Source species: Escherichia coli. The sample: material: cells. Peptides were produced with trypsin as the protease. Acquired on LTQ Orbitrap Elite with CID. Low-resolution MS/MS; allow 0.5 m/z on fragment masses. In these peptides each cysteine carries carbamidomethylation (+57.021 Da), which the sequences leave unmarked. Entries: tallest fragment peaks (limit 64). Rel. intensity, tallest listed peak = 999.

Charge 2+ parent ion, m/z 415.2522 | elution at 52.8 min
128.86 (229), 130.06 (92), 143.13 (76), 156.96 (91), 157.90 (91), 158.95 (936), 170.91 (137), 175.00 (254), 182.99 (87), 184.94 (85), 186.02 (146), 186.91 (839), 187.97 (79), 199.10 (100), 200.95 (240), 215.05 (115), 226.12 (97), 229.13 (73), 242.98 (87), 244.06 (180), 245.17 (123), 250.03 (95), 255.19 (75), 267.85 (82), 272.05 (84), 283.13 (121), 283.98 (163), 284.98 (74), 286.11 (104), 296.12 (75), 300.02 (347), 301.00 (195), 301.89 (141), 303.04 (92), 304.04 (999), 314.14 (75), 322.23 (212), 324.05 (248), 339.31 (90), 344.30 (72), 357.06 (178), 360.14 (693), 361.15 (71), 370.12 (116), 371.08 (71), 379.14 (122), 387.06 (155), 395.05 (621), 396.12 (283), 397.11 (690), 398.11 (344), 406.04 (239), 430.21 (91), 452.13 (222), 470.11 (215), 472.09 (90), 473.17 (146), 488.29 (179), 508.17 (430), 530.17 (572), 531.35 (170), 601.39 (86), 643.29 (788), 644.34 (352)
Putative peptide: SVLGIGQR (confidence 0.99)
PTMs: none | Elemental formula: C35H64N12O11 | Calculated monoisotopic mass: 828.4818 Da | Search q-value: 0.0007 | Protein: Inner membrane protein YqjE (yqjE, P64586) | Location: 13-20 | Protein's organism: Escherichia coli | Neutral mass: 828.490 Da | Order not fixed by the main ion series: S1-V2
Marked peaks:
  175.00 y1
  303.04 y2
  360.14 y3
  473.17 y4
  530.17 y5
  643.29 y6
  322.23 y6^2
  186.91 b2
  300.02 b3
  357.06 b4
  470.11 b5
  156.96 y1-H2O
  452.13 b5-H2O
  158.95 a2
  272.05 a3
  406.04 precursor-H2O^2
  361.15 y3 iso1
  531.35 y5 iso1
  644.34 y6 iso1